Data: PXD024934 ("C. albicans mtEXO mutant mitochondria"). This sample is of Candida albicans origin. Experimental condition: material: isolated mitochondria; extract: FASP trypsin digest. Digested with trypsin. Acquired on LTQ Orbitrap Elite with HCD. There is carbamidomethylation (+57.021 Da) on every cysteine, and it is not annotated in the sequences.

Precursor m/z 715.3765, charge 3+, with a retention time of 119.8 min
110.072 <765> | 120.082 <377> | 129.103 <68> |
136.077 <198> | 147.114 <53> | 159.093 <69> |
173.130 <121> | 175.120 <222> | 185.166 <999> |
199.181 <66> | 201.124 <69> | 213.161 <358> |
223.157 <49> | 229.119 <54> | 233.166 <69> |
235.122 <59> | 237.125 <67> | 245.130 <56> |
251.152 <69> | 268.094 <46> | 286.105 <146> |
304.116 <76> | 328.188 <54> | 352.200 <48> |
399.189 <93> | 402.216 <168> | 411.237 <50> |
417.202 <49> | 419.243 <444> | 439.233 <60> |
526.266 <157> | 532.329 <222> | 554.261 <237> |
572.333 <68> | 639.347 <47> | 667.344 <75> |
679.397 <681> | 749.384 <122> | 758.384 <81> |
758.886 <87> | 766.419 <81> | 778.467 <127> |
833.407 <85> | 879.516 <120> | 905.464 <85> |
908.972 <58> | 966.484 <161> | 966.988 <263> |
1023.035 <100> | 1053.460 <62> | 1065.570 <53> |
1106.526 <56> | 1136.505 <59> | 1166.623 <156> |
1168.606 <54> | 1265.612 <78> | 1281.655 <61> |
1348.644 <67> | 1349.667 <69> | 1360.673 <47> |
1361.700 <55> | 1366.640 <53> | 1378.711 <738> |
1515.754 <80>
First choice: VLDSTLHPDTGETVFLPFR [99%]
Modifications: none
Chemical formula: C98H150N24O30
Monoisotopic mass: 2143.0950 Da
Error: +5.9 ppm
Backbone bonds with an ion: 14 of 18
Organism: Candida albicans
Order taken from the database: S4-L6, G11-E12, P17-F18
Assignments: 185.17 a(2); 110.07 imm H; 1378.71 y(12); 679.40 y(5); 419.24 y(3); 120.08 imm F; 213.16 b(2); 966.99 y(17)++ M+1; 532.33 y(4); 175.12 y(1); 402.22 y(3)-NH3; 966.48 y(17)++; 1166.62 y(10); 286.11 internal-DST-H2O; 778.47 y(6); 749.38 y(13)-H2O++; 173.13 internal-TV-CO; 879.52 y(7); 1023.04 y(18)++; 758.89 y(13)++ M+1; 758.38 y(13)++; 766.42 b(7); 1515.75 y(13); 1265.61 b(12); 304.12 internal-DST; 201.12 internal-TV; 251.15 internal-LH; 1348.64 b(13)-H2O; 1281.66 y(11); 439.23 internal-STLH; 235.12 internal-HP; 908.97 y(16)++; 245.13 internal-PF; 328.19 b(3); 229.12 internal-LD; 1065.57 y(9); 417.20 internal-LDST; 223.16 internal-LH-CO; 352.20 internal-TLH